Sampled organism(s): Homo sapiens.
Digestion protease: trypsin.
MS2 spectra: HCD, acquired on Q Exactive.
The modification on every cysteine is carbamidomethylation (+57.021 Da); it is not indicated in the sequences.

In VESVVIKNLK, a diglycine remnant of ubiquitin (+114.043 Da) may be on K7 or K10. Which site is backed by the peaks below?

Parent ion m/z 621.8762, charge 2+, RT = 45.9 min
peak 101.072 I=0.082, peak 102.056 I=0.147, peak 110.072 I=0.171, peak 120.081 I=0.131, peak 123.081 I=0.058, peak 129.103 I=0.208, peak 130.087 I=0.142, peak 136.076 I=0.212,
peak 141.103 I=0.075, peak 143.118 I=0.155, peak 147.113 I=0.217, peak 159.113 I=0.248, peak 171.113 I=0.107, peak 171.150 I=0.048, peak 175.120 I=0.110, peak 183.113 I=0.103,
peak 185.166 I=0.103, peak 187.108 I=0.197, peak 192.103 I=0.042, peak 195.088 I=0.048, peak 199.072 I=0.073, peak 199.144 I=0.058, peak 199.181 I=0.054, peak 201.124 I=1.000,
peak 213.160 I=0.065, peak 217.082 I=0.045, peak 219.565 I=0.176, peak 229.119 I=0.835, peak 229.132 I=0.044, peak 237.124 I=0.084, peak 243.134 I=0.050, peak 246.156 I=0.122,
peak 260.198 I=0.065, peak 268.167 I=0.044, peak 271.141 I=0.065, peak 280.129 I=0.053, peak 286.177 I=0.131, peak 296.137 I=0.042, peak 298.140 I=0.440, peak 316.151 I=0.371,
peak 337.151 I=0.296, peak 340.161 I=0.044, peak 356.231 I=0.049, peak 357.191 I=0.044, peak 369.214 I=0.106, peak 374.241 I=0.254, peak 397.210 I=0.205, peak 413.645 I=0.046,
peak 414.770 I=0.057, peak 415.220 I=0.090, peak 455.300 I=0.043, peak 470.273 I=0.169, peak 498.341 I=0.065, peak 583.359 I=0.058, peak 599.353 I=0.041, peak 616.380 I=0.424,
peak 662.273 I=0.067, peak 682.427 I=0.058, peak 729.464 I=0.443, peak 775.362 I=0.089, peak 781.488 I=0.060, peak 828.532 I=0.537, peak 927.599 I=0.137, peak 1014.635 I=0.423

The site is K7, that is, VESVVIK[+114.0429]NLK. Modification at K7 explains y1 at 147.113 and y2 at 260.198; modification at K10 does not.

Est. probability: 0.99
Interpreted peaks: 102.056 Imm-E | 129.103 y1-18 | 130.087 y1-17 | 147.113 y1 | 159.113 int. SV-28 | 171.150 int. VV-28 | 185.166 int. VI-28 | 187.108 int. SV | 199.072 int. ES-18 | 199.144 int. VV | 201.124 a2 | 213.160 int. VI | 217.082 int. ES | 229.119 b2 | 260.198 y2 | 268.167 int. SVV-18 | 286.177 int. SVV | 298.140 b3-18 | 316.151 b3 | 356.231 y3-18 | 357.191 int. K[+114.0429]N | 374.241 y3 | 397.210 b4-18 | 414.770 y6^2 | 415.220 b4 | 455.300 int. VIK[+114.0429] | 470.273 int. IK[+114.0429]N | 583.359 int. IK[+114.0429]NL | 599.353 y4-17 | 616.380 y4 | 729.464 y5 | 828.532 y6 | 927.599 y7 | 1014.635 y8